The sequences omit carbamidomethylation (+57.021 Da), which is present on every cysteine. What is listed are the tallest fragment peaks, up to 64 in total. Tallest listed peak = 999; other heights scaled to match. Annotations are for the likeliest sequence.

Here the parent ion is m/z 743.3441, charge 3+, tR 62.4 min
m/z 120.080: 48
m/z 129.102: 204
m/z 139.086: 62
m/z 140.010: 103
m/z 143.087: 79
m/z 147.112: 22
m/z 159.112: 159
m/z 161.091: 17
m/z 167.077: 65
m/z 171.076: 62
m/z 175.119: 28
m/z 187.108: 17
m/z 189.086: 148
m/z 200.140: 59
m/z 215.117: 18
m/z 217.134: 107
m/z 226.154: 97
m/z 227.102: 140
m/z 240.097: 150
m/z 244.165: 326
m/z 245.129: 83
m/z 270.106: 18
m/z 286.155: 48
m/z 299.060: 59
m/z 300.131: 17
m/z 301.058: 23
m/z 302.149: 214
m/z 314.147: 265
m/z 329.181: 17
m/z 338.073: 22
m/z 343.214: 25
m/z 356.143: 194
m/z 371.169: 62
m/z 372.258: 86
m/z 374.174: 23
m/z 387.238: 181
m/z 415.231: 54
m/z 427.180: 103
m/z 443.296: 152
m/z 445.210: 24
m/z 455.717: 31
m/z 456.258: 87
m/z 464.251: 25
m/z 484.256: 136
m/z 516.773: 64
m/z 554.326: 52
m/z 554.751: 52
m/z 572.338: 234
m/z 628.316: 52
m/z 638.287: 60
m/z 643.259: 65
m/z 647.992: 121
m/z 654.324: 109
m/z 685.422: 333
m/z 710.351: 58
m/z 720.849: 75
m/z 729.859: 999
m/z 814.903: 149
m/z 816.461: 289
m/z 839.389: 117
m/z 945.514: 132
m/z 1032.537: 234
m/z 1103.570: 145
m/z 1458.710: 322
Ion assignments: 147.112 y1, 244.165 y2, 372.258 y3, 443.296 y4, 572.338 y5, 685.422 y6, 343.214 y6^2+, 816.461 y7, 1032.537 y9, 516.773 y9^2+, 1103.570 y10, 1458.710 y13, 729.859 y13^2+, 814.903 y15^2+, 189.086 b2, 129.102 y1-18, 226.154 y2-18, 554.326 y5-18, 464.251 y8-18^2+, 720.849 y13-18^2+, 171.076 b2-18, 338.073 b3-18, 161.091 a2, 200.140 int AK, 217.134 int PF-28, 227.102 int PE, 245.129 int PF, 302.149 int PFG, 329.181 int EAK, 356.143 int PEE, 374.174 int EML, 415.231 int PFGI, 427.180 int PEEA, 445.210 int MLEA, 643.259 int PEEASE, 120.080 Imm-F
Likeliest peptide: STS(ph)PFGIPEEASEMLEAKPK (95%)
PTMs: phosphorylation on S3
Elemental formula: C94H151N22O36PS
Calculated mass: 2227.0120 Da
Precursor error: -0.7 ppm
Share of listed intensity explained: 69%
Bonds covered: 12 of 19
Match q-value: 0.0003
Protein: G-protein coupled receptor-associated sorting protein 2 (GPRASP2, Q96D09)
Residues: 510-529
Order taken from the database: S1-T2, S3-F5, G6-I7, P8-E10, S12-E13

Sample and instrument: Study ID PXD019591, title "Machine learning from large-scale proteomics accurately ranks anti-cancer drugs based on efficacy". In terms of species, the sample is from Homo sapiens. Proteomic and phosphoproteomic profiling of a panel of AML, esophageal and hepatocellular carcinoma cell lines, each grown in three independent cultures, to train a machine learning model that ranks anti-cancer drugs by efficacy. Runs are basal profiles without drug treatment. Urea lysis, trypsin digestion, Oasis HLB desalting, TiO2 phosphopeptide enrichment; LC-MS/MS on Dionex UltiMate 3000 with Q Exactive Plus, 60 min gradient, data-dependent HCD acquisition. Recorded for this sample: material: cancer cell line. Digestion was done with trypsin. MS used: Q Exactive Plus.